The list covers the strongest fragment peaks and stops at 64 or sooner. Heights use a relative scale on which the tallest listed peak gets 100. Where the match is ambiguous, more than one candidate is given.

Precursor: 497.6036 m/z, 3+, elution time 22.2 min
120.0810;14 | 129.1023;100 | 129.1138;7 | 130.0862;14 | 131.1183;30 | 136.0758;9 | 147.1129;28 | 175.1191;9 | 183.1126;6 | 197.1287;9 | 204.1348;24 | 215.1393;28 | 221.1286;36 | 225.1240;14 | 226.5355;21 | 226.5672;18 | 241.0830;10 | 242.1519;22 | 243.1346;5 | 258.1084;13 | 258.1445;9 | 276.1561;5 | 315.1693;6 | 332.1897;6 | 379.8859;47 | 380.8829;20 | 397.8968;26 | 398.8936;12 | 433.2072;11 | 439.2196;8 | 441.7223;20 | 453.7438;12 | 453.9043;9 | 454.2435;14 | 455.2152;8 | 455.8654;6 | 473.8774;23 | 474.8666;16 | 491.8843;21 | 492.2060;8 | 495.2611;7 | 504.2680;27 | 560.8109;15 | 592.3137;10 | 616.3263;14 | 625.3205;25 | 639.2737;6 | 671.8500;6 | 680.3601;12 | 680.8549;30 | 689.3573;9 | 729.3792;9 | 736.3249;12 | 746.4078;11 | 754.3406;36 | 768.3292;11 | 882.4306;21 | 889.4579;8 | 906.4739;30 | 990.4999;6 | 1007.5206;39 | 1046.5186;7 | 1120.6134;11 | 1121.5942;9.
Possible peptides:
1) IQELTGTRPYQGK (99%)
Modifications: none | Molecular formula: C65H107N19O21 | Mass error: +0.1 ppm | Intensity explained: 46% | Bond coverage: 10 of 12 | Source protein: Alanine--tRNA ligase (ALA1, S8E422) | Location: 274-286 | Measured neutral mass: 1489.789 Da | Residues whose order the peaks leave open: G6-R8
Ion assignments: 129.1023: y1-18 | 1007.5206: y9 | 680.8549: y12-17^2+ | 906.4739: y8 | 147.1129: y1 | 504.2680: y9^2+ | 625.3205: y11^2+ | 204.1348: y2 | 242.1519: b2 | 560.8109: y10^2+ | 130.0862: y1-17 | 225.1240: b2-17 | 616.3263: y11-18^2+ | 454.2435: y8^2+ iso1 | 680.3601: y12-18^2+ | 453.7438: y8^2+ | 1120.6134: y10 | 592.3137: y5 | 689.3573: y12^2+ | 136.0758: Y immonium | 889.4579: y8-17 | 495.2611: y4 | 129.1138: R immonium | 990.4999: y9-17 | 315.1693: y3-17 | 332.1897: y3

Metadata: organism=Fomitopsis pinicola. Cleaved with trypsin. Acquired on Orbitrap Exploris 480.